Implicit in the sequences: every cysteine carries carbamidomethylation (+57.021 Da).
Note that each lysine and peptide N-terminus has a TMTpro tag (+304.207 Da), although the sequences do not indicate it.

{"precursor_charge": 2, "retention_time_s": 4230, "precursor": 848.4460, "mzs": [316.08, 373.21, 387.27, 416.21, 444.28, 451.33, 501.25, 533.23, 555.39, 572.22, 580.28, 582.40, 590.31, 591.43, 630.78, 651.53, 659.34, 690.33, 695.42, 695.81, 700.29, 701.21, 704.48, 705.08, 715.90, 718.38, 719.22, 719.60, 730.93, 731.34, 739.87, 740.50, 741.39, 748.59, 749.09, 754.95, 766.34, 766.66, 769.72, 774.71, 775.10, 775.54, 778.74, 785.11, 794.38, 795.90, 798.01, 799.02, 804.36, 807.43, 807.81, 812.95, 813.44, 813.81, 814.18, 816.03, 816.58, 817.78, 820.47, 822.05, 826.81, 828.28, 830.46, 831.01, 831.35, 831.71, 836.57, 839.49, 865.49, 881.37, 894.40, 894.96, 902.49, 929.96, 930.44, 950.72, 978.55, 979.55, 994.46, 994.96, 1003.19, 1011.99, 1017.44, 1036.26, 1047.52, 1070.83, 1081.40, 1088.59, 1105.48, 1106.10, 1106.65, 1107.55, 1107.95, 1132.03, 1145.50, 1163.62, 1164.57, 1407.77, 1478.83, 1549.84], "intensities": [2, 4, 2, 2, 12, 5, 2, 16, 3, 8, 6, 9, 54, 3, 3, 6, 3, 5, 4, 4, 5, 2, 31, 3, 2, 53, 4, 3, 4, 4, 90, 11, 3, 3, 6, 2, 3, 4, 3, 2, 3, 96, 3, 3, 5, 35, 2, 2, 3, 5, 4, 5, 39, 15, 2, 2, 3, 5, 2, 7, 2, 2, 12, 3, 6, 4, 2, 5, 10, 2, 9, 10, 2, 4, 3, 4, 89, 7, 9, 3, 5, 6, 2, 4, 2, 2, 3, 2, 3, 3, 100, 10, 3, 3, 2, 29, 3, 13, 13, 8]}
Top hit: TATTDAIQGPFAAQ (confidence 0.99)
Formula: C68[13C]7H119N17[15N]2O25; Calculated monoisotopic mass: 1694.8800 Da; Share of listed intensity explained: 42%; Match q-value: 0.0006; Neutral mass: 1694.877 Da; Peptide ends: one end was not made by the enzyme
Interpreted peaks: 533.23: y5, 572.22: y6-H2O, 590.31: y6, 591.43: y6 iso1, 718.38: y7, 719.22: y7 iso1, 794.38: b5, 839.49: precursor-H2O^2, 865.49: b6, 902.49: y9, 978.55: b7, 979.55: b7 iso1, 1017.44: y10, 1088.59: b8-H2O, 1106.65: b8, 1107.55: b8 iso1, 1163.62: b9, 1164.57: b9 iso1, 1407.77: b11, 1478.83: b12, 1549.84: b13

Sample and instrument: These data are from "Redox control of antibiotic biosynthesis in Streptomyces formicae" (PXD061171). The sample was obtained from Streptomyces formicae. Experimental condition: material: whole-cell biomass; medium: SFM agar; time: 5 days growth. Enzyme: trypsin. Fragmentation: CID; instrument: Orbitrap Eclipse. Fragments were measured at unit resolution, so match them within 0.5 m/z.